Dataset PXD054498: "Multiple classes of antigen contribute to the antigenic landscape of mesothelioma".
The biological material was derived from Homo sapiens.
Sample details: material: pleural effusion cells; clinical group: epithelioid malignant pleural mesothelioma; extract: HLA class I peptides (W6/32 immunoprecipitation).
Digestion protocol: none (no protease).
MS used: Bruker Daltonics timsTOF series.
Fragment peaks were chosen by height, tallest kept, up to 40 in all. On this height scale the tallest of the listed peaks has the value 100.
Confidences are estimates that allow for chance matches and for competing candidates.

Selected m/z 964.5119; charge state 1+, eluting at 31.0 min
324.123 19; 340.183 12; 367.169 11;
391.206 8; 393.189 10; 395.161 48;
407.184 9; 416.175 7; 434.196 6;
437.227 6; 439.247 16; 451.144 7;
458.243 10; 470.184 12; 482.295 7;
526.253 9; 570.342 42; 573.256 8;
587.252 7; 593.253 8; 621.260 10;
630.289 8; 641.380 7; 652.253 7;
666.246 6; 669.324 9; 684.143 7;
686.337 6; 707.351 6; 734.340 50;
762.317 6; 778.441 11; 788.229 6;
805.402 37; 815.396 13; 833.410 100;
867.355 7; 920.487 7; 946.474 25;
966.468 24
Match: GEHAPELVL 99%
Modified residues: none; Monoisotopic mass: 963.5025 Da; Mass error: +2.2 ppm; Intensity explained: 67%; Organism: Homo sapiens; Measured neutral mass: 963.505 Da; Residues whose order the peaks leave open: G1-E2, P5-E6
Peak identities: 324.123 -> b3, 340.183 -> int(PEL), 367.169 -> a4, 395.161 -> b4, 439.247 -> int(PELV), 570.342 -> y5, 593.253 -> a6, 621.260 -> b6, 641.380 -> y6, 734.340 -> b7, 778.441 -> y7, 805.402 -> a8, 815.396 -> b8-H2O, 833.410 -> b8, 946.474 -> precursor-H2O